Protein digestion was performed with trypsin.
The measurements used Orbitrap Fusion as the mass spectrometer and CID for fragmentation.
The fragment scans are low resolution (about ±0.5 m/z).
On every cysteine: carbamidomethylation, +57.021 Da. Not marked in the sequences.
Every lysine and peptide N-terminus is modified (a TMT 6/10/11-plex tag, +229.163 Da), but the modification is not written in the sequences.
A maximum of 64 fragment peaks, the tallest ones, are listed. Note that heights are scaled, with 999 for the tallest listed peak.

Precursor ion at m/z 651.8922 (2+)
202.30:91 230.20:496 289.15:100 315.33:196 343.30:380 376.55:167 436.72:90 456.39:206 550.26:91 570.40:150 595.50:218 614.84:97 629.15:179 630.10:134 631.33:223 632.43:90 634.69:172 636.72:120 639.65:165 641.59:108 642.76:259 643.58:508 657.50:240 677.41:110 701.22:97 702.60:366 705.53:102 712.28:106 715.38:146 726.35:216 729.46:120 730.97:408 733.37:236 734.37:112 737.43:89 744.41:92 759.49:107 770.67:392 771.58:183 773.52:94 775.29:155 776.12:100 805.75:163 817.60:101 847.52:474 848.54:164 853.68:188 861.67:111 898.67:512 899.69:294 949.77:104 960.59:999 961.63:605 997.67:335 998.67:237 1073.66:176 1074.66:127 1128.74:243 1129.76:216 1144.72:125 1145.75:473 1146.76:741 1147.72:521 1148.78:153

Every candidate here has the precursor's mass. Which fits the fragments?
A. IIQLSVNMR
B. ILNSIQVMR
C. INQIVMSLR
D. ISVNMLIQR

ILNSIQVMR, choice B.

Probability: 99%
Peaks accounted for: 960.59: y8, 961.63: y8 iso1, 898.67: b6, 847.52: y7, 770.67: b5, 343.30: b1, 997.67: b7, 899.69: b6 iso1, 1128.74: b8, 657.50: b4, 998.67: b7 iso1, 733.37: y6, 1129.76: b8 iso1, 456.39: b2, 315.33: a1, 771.58: b5 iso1, 848.54: y7 iso1, 570.40: b3, 734.37: y6 iso1, 289.15: y2-NH3